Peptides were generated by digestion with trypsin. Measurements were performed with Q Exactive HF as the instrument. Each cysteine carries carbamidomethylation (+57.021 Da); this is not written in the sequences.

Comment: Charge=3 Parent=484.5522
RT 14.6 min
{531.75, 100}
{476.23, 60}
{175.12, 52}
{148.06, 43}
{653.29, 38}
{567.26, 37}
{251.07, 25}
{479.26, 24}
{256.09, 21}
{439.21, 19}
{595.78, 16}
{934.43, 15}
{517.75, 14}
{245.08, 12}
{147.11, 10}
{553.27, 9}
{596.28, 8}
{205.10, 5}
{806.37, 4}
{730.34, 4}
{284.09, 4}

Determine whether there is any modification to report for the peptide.
Nope.

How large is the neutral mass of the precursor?
First m/z − 1.00728, then × 3: 1450.635 Da.

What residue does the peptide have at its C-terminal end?
Glutamate (E).

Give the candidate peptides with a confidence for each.
#1 FGQGAHHAAGQAGNE, 0.99

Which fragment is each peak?
y1 at 148.06 | b2 at 205.10 | y2-NH3 at 245.08 | b9²⁺ at 439.21 | b11²⁺ at 531.75 | b12²⁺ at 567.26 | b13²⁺ at 595.78 | b8 at 806.37 | b10 at 934.43

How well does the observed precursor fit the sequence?
That is an error of +0.7 ppm, since the calculated m/z is 484.5519.